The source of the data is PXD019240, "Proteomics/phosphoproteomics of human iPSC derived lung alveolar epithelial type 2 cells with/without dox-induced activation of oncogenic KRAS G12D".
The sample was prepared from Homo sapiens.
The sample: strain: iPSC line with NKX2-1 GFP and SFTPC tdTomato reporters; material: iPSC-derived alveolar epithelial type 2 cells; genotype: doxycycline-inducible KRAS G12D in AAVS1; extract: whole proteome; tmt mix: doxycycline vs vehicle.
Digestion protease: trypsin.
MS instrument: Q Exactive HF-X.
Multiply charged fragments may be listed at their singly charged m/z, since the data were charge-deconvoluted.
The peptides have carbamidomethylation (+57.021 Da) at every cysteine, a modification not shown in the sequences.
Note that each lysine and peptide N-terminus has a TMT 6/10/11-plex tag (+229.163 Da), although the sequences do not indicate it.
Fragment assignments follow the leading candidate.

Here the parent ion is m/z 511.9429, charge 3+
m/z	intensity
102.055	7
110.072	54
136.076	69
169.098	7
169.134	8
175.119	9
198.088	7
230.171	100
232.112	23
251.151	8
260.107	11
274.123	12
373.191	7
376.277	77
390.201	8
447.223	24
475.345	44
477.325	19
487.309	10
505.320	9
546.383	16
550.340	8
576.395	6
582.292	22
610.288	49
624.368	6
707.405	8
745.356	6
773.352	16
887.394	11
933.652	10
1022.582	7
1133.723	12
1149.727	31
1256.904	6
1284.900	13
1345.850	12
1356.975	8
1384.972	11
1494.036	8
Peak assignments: 376.28 is y1 +K, 475.35 is y2 +V, 546.38 is y3 +A, 390.20 is b1 +C, 447.22 is b2 +G, 610.29 is b3 +Y, 773.35 is b4 +Y, 887.39 is b5 +N, 582.29 is a3, 745.36 is a4, 136.08 is imm Y, 230.17 is cleaved tag
Matches: {"CGYYNTAVK": 0.99}
Mods: only the fixed ones
Theoretical neutral mass: 1532.8063 Da
Cleavages seen: 8 of 8
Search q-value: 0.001
From protein: E3 ubiquitin-protein transferase MAEA (MAEA, Q7L5Y9)
Residues: 136-144
Measured neutral mass: 1532.807 Da
Order taken from the database: none